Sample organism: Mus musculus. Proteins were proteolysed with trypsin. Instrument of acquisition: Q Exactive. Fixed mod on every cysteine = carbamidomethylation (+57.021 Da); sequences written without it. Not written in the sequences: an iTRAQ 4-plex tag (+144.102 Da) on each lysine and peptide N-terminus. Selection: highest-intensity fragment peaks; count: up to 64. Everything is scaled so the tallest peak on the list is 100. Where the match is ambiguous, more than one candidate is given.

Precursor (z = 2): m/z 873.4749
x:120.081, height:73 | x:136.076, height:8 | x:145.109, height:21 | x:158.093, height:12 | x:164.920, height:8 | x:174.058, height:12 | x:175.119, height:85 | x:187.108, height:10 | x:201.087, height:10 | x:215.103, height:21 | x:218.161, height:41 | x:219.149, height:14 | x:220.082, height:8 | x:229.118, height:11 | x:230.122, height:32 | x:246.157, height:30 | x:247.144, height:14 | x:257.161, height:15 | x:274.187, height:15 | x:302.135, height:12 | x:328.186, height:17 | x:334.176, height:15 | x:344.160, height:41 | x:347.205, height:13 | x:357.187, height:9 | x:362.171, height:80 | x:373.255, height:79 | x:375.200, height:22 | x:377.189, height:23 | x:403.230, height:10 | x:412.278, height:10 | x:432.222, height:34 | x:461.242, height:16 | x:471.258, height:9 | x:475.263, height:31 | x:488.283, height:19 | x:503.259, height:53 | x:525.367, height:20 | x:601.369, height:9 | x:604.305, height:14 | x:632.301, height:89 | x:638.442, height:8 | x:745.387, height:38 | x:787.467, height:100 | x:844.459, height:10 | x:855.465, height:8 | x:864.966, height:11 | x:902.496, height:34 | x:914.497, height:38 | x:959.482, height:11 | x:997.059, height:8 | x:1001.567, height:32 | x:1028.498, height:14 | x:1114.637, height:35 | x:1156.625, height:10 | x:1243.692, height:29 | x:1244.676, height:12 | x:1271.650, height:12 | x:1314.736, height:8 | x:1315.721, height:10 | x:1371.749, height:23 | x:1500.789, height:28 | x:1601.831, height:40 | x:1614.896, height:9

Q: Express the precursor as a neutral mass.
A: A neutral mass of 1744.935 Da follows from (m/z − 1.00728) × 2.

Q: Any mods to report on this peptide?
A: No, nothing to report.

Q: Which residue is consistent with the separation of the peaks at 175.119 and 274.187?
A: The step is 99.068; valine (V) has residue mass 99.068 and matches it.

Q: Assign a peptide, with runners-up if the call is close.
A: TEGAELVDSVLDVVR
Confidence in the match: near certain
Other candidates: none close

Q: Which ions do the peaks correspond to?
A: 145.109 tag ion | 158.093 y1-17 | 175.119 y1 | 187.108 int(SV) | 201.087 int(AE) | 215.103 int(VD) | 218.161 a1 | 229.118 int(LD) | 246.157 b1 | 257.161 y2-17 | 274.187 y2 | 302.135 int(VDS) | 328.186 int(LVD) | 347.205 a2 | 357.187 b2-18 | 373.255 y3 | 375.200 b2 | 432.222 b3 | 471.258 y4-17 | 475.263 a4 | 488.283 y4 | 503.259 b4 | 601.369 y5 | 604.305 a5 | 632.301 b5 | 745.387 b6 | 787.467 y7 | 844.459 b7 | 864.966 p-17^2+ | 902.496 y8 | 959.482 b8 | 1001.567 y9 | 1028.498 b9-18 | 1243.692 y11 | 1314.736 y12 | 1371.749 y13 | 1500.789 y14

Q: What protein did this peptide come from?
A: Tubulin beta-3 chain (Tubb3, Q9ERD7), residues 107 to 121; the same sequence is also encoded elsewhere (other genes: 5).